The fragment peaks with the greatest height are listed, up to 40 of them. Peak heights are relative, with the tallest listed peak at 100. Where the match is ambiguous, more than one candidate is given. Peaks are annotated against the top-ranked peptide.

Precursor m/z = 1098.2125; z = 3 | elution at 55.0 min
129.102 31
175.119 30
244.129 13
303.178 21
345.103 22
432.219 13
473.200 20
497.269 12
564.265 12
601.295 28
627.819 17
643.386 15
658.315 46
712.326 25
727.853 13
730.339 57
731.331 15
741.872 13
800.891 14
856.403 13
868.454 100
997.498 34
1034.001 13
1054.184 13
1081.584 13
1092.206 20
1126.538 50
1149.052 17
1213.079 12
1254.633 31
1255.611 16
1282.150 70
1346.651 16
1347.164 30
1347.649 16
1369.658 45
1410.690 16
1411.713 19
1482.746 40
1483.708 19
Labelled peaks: 175.12 = y1, 244.13 = internal-DK, 303.18 = y2, 345.10 = b4, 432.22 = y3, 473.20 = b5, 497.27 = internal-PTQAV, 564.27 = b11 2+, 601.30 = b6, 627.82 = y10 2+, 658.32 = y5, 712.33 = b7-H2O, 727.85 = b14 2+, 730.34 = b7, 741.87 = y12 2+, 856.40 = b16 2+, 868.45 = y7, 997.50 = y8, 1034.00 = y17 2+, 1092.21 = precursor-H2O 3+, 1126.54 = y9, 1213.08 = b22 2+, 1254.63 = y10, 1282.15 = y22 2+, 1346.65 = y23 2+, 1347.16 = y23 2+ M+1, 1369.66 = y11, 1482.75 = y12
Assignment: DGGDKKEPTQAVVEEQVLDKEEPLPEEQR [confident]
Mods: none; Calculated monoisotopic mass: 3291.6107 Da; Precursor error: +1.5 ppm; From protein: Band 4.1-like protein 2 (EPB41L2, O43491); Position in protein: 95-123; Residues whose order the peaks leave open: D1-D4, P8-A11, V13-E14, E15-Q16, P23-L24, P25-E26

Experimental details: The sample material stems from Homo sapiens. The sample: clinical group: histologically normal; time: adult; material: spinal cord; extract: basic reversed-phase peptide fractionation; method: basic reversed-phase fractionation, LTQ Orbitrap Elite; fraction: 13. Digestion protease: trypsin. MS/MS fragmentation: HCD.